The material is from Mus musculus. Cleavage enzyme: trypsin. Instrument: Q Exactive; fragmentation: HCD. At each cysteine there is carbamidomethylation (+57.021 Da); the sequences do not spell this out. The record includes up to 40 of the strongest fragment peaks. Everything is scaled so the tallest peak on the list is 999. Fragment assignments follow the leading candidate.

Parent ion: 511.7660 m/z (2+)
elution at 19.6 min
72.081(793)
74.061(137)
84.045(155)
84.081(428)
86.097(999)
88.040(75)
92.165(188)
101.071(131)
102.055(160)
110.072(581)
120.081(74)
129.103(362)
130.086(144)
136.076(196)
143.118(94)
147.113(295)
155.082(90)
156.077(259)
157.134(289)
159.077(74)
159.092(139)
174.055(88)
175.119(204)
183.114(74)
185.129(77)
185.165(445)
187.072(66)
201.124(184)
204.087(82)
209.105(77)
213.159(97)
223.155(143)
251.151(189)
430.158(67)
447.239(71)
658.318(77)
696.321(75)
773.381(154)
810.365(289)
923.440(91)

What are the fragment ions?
[(147.113, "y(1)"), (696.321, "y(5)"), (810.365, "y(6)"), (213.159, "b(2)"), (129.103, "y(1)-H2O"), (130.086, "y(1)-NH3"), (185.165, "a(2)"), (72.081, "immonium V"), (84.045, "immonium E-H2O"), (84.081, "immonium K-NH3"), (86.097, "immonium L/I"), (101.071, "immonium Q"), (102.055, "immonium E"), (136.076, "immonium Y")]

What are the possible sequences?
#1 VLNEEYQK, 0.99

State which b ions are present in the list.
b2.